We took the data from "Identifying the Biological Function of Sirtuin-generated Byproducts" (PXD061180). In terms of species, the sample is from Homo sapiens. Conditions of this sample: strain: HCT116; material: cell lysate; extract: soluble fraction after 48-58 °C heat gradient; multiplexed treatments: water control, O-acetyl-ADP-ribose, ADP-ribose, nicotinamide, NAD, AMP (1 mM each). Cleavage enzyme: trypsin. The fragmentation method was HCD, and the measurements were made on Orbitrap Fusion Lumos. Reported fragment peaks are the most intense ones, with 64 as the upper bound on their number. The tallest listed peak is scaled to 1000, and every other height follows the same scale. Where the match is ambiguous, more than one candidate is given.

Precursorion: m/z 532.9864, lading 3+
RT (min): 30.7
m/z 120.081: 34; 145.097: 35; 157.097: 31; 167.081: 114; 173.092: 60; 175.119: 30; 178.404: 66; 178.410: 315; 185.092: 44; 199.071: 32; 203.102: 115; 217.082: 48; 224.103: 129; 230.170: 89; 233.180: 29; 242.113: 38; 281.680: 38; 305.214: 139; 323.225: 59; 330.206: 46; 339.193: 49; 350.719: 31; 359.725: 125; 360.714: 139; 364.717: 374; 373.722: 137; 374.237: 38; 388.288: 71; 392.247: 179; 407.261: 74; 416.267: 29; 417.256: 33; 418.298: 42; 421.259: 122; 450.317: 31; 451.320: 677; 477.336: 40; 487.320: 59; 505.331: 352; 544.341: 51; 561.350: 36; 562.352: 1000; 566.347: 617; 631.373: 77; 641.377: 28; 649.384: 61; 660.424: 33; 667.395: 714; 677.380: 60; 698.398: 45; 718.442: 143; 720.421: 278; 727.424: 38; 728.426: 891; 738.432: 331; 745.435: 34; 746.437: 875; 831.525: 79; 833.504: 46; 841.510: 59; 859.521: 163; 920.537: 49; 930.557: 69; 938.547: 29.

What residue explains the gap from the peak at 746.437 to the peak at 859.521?
The residue matching the gap of 113.084 is leucine or isoleucine (L/I), residue mass 113.084.

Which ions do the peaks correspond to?
451.32 y1 | 566.35 y2 | 667.40 y3 | 738.43 y4 | 938.55 y6 | 392.25 b1 | 505.33 b2 | 562.35 b3 | 746.44 b5 | 859.52 b6 | 930.56 b7 | 649.38 y3-H2O | 720.42 y4-H2O | 360.71 y4-H2O^2 | 833.50 y5-H2O | 417.26 y5-H2O^2 | 920.54 y6-H2O | 487.32 b2-H2O | 544.34 b3-H2O | 728.43 b5-H2O | 841.51 b6-H2O | 477.34 a2 | 718.44 a5 | 831.53 a6 | 145.10 internal AT-CO | 157.10 internal PS-CO | 167.08 internal PS-H2O | 173.09 internal AT | 185.09 internal PS | 199.07 internal TD-H2O | 217.08 internal TD | 224.10 internal GPS-H2O | 242.11 internal GPS | 305.21 whole tag

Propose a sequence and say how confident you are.
* [TMTpro]-SLGPSLATDK[TMTpro] (confident, 99%)

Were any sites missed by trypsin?
No, none.

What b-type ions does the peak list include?
b1, b2, b3, b5, b6 and b7.